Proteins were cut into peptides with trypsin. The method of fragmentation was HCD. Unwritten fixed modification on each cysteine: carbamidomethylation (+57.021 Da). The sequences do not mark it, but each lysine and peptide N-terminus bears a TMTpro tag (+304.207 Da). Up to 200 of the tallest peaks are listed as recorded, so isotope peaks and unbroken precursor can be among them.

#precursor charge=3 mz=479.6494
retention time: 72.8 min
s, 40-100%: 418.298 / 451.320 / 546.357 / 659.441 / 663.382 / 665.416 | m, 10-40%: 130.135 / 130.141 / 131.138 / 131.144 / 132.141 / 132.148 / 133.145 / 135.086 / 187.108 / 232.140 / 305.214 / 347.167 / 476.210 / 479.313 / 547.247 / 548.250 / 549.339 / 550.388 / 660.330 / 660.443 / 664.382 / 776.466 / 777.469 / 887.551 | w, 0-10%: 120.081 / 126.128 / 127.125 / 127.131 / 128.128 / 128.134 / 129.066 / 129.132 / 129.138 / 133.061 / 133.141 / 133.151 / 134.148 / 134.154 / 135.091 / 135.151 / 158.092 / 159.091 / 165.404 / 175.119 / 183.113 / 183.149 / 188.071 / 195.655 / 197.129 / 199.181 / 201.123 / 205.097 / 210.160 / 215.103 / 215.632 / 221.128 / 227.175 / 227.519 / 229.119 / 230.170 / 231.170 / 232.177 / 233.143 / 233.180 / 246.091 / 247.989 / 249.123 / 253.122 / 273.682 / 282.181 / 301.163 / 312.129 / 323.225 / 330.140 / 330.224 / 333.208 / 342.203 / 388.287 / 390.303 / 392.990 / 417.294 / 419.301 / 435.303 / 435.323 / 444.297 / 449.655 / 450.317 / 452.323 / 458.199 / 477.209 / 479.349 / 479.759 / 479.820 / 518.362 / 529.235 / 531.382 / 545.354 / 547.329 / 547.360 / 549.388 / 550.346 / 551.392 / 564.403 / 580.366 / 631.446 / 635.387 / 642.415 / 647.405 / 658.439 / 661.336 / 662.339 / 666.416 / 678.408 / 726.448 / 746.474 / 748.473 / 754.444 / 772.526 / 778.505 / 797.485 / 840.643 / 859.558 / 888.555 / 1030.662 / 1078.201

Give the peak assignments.
451.320	y1 +K
550.388	y2 +V
665.416	y3 +D
333.208	y3²⁺
778.505	y4 +L
418.298	b1 +L
546.357	b2 +Q
659.441	b3 +L
772.526	b4 +L
887.551	b5 +D
647.405	y3-H2O
642.415	b3-NH3
390.303	a1
518.362	a2
631.446	a3
859.558	a5
187.108	int. DV-CO
199.181	int. LL-CO
201.123	int. LD-CO
215.103	int. DV
227.175	int. LL
229.119	int. LD
342.203	int. LLD
305.214	intact tag
126.128	reporter
127.125	reporter
127.131	reporter
128.128	reporter
128.134	reporter
129.132	reporter
129.138	reporter
130.135	reporter
130.141	reporter
131.138	reporter
131.144	reporter
132.141	reporter
132.148	reporter
133.141	reporter
133.145	reporter
133.151	reporter
134.148	reporter
134.154	reporter
135.151	reporter
419.301	b1 13C
452.323	y1 13C
547.360	b2 13C
551.392	y2 13C
660.443	b3 13C
666.416	y3 13C
888.555	b5 13C

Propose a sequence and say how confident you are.
  LQLLDVK | almost certain, 99%

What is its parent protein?
Protein VAC14 homolog (Vac14, Q80WQ2), residues 682 to 688.